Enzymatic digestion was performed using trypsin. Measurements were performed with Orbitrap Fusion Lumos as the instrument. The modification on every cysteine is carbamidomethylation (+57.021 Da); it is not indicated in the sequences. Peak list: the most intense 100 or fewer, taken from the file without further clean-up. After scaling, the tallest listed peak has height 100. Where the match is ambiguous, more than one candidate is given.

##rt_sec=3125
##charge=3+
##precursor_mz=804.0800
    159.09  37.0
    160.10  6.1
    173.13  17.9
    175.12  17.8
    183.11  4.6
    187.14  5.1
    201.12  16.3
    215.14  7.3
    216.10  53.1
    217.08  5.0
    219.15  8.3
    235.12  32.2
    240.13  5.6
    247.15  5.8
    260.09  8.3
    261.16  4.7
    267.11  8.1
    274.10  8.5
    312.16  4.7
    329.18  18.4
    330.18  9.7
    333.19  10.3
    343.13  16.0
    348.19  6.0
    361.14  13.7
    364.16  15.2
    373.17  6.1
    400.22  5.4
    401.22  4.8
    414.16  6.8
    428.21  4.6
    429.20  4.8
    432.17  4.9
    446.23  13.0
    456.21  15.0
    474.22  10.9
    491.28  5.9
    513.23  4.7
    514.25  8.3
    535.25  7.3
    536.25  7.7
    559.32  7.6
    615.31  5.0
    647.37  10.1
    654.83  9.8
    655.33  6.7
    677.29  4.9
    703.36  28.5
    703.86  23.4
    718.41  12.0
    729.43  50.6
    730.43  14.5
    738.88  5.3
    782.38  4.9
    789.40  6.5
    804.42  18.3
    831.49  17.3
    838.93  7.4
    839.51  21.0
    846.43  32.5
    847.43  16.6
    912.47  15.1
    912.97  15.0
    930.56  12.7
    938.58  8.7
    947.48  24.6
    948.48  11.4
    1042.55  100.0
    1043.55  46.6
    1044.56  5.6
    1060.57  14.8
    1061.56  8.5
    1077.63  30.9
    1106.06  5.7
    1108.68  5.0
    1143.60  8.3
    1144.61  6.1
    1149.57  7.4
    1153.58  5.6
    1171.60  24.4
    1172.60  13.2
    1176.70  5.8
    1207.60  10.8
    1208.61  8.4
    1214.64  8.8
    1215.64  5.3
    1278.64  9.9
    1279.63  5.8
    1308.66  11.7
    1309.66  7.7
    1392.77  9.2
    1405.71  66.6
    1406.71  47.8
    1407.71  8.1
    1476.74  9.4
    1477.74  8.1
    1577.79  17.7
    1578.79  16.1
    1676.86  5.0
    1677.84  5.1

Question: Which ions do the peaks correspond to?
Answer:
  175.12 y1+
  559.32 y5+
  729.43 y7+
  1042.55 y10+
  1171.60 y11+
  1308.66 y12+
  654.83 y12++
  1405.71 y13+
  703.36 y13++
  1476.74 y14+
  738.88 y14++
  1577.79 y15+
  789.40 y15++
  1676.86 y16+
  838.93 y16++
  912.47 y17++
  201.12 b2+
  373.17 b4+
  474.22 b5+
  1153.58 y11-H2O+
  183.11 b2-H2O+
  240.13 b3-H2O+
  456.21 b5-H2O+
  173.13 a2+
  187.14 int(TI-CO)
  215.14 int(TI)
  217.08 int(DT)
  219.15 int(FV-CO)
  235.12 int(PH)
  247.15 int(FV)
  260.09 int(SGD)
  261.16 int(IF)
  267.11 int(HE)
  274.10 int(GDT)
  330.18 int(FVT-H2O)
  348.19 int(FVT)
  361.14 int(SGDT)
  364.16 int(PHE)
  677.29 int(PHEPTD)
  655.33 y12++ isotope
  703.86 y13++ isotope
  730.43 y7+ isotope
  912.97 y17++ isotope
  1043.55 y10+ isotope
  1044.56 y10+ 2nd isotope
  1172.60 y11+ isotope
  1309.66 y12+ isotope
  1406.71 y13+ isotope
  1407.71 y13+ 2nd isotope
  1477.74 y14+ isotope
  1578.79 y15+ isotope

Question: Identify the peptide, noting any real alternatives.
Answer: ISGDTIFVTAPHEPTDGIIGVN[+0.9840]R (confidence 95%)

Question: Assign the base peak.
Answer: The signal at m/z 1042.55 corresponds to y10+, namely the last 10 residues (PTDGIIGVNR), charge 1+.

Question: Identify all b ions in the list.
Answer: b2, b4 and b5.

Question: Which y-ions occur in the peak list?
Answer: y1, y5, y7, y10, y11, y12, y13, y14, y15, y16 and y17.